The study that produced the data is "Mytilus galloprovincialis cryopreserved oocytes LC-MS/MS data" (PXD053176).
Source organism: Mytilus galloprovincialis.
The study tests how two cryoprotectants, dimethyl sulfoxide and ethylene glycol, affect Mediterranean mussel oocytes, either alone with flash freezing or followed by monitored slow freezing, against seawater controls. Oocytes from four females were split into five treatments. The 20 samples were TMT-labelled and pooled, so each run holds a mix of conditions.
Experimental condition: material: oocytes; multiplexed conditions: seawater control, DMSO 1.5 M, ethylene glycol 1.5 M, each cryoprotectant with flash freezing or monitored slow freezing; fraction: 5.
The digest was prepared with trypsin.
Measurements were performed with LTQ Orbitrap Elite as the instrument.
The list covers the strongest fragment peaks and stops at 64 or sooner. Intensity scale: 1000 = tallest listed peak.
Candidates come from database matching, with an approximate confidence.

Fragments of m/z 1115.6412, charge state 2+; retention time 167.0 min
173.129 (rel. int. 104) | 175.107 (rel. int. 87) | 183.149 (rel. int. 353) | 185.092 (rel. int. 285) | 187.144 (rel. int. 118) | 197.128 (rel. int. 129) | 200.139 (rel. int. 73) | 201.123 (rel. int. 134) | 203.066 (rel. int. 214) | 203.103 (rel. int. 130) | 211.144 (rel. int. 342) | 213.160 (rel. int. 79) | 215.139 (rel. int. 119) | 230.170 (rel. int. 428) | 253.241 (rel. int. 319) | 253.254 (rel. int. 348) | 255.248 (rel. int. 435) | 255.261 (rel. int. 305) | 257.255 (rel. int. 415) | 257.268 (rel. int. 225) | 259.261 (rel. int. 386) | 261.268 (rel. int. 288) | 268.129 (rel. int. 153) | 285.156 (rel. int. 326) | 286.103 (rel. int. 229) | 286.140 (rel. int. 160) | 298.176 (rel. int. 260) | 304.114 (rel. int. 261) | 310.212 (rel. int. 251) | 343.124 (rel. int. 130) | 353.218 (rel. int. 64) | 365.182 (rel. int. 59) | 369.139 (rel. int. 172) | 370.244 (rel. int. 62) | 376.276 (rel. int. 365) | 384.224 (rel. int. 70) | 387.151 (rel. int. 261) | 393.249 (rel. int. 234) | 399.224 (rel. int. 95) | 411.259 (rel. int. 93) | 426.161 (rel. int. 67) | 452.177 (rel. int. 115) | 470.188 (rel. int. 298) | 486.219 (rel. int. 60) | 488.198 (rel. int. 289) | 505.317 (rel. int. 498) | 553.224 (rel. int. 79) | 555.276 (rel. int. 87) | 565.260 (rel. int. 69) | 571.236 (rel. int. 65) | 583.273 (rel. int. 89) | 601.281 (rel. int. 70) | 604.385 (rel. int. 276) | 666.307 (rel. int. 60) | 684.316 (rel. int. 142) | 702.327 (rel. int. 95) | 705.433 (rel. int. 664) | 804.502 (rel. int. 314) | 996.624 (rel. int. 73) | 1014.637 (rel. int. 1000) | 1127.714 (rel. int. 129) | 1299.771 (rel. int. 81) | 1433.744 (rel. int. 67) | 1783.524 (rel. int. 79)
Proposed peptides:
1. SDTTTLTVIGNIPIVTVEK(tmt), probability 0.99
Calculated monoisotopic mass: 2229.2671 Da
Bond coverage: 9 of 18
Species: Mytilus galloprovincialis
Observed mass: 2229.268 Da
Order not shown by the fragments: S1-D2, T4-N11, P13-I14
Fragment ions:
173.129 (rel. int. 104) [?] | 175.107 (rel. int. 87) [?] | 183.149 (rel. int. 353) [?] | 185.092 (rel. int. 285) [?] | 187.144 (rel. int. 118) [?] | 197.128 (rel. int. 129) [?] | 200.139 (rel. int. 73) [?] | 201.123 (rel. int. 134) [?] | 203.066 (rel. int. 214) [b(2)] | 203.103 (rel. int. 130) [?] | 211.144 (rel. int. 342) [?] | 213.160 (rel. int. 79) [?] | 215.139 (rel. int. 119) [?] | 230.170 (rel. int. 428) [tag ion] | 253.241 (rel. int. 319) [?] | 253.254 (rel. int. 348) [?] | 255.248 (rel. int. 435) [?] | 255.261 (rel. int. 305) [?] | 257.255 (rel. int. 415) [?] | 257.268 (rel. int. 225) [?] | 259.261 (rel. int. 386) [?] | 261.268 (rel. int. 288) [?] | 268.129 (rel. int. 153) [?] | 285.156 (rel. int. 326) [int(IGN)] | 286.103 (rel. int. 229) [b(3)-H2O] | 286.140 (rel. int. 160) [?] | 298.176 (rel. int. 260) [?] | 304.114 (rel. int. 261) [b(3)] | 310.212 (rel. int. 251) [int(PIV)] | 343.124 (rel. int. 130) [?] | 353.218 (rel. int. 64) [?] | 365.182 (rel. int. 59) [?] | 369.139 (rel. int. 172) [?] | 370.244 (rel. int. 62) [?] | 376.276 (rel. int. 365) [y(1)] | 384.224 (rel. int. 70) [int(VIGN)] | 387.151 (rel. int. 261) [b(4)-H2O] | 393.249 (rel. int. 234) [?] | 399.224 (rel. int. 95) [?] | 411.259 (rel. int. 93) [int(PIVT)] | 426.161 (rel. int. 67) [?] | 452.177 (rel. int. 115) [?] | 470.188 (rel. int. 298) [?] | 486.219 (rel. int. 60) [?] | 488.198 (rel. int. 289) [b(5)-H2O] | 505.317 (rel. int. 498) [y(2)] | 553.224 (rel. int. 79) [?] | 555.276 (rel. int. 87) [?] | 565.260 (rel. int. 69) [?] | 571.236 (rel. int. 65) [?] | 583.273 (rel. int. 89) [?] | 601.281 (rel. int. 70) [b(6)-H2O] | 604.385 (rel. int. 276) [y(3)] | 666.307 (rel. int. 60) [?] | 684.316 (rel. int. 142) [?] | 702.327 (rel. int. 95) [b(7)-H2O] | 705.433 (rel. int. 664) [y(4)] | 804.502 (rel. int. 314) [y(5)] | 996.624 (rel. int. 73) [y(7)-H2O] | 1014.637 (rel. int. 1000) [y(7)] | 1127.714 (rel. int. 129) [y(8)] | 1299.771 (rel. int. 81) [?] | 1433.744 (rel. int. 67) [?] | 1783.524 (rel. int. 79) [?]